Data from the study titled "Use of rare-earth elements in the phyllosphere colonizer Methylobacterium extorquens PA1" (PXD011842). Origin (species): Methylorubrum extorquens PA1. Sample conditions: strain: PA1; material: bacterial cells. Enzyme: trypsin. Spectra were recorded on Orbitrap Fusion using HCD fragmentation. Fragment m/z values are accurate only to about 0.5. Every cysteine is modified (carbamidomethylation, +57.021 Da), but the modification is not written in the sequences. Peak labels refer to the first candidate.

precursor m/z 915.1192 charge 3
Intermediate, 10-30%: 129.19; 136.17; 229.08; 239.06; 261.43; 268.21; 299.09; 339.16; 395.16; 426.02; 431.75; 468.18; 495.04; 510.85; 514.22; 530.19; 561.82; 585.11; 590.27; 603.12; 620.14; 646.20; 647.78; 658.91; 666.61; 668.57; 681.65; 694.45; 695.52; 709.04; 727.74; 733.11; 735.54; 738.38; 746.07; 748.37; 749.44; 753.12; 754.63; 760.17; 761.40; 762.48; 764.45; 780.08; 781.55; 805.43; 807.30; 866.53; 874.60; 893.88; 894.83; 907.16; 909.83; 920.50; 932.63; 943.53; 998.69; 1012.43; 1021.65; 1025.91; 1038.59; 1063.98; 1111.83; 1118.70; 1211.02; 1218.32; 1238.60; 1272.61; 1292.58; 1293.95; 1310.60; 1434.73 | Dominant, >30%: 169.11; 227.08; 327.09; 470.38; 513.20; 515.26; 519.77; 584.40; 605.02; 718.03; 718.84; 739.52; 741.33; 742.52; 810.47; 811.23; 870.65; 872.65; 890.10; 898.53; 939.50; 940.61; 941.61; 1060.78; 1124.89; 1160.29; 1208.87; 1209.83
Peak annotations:
y1-H2O: 129.19
b8^2: 470.38
b4: 513.20
y5: 515.26
b9^2: 519.77
b10^2: 584.40
y12^2: 605.02
b11^2: 620.14
y14^2: 718.03
b6: 739.52
y7: 741.33
y7 iso1: 742.52
b7: 810.47
b16^2: 866.53
y8: 870.65
b8: 939.50
y10: 1012.43
b9-NH3: 1021.65
b9: 1038.59
y11: 1111.83
y12: 1208.87
b11: 1238.60
y25^2: 1272.61
y14: 1434.73
Likeliest peptide: [Carbamyl]-RIAEPEAEVEAAPEPVAAEPEPAAEK 0.80
Neutral mass: 2742.336 Da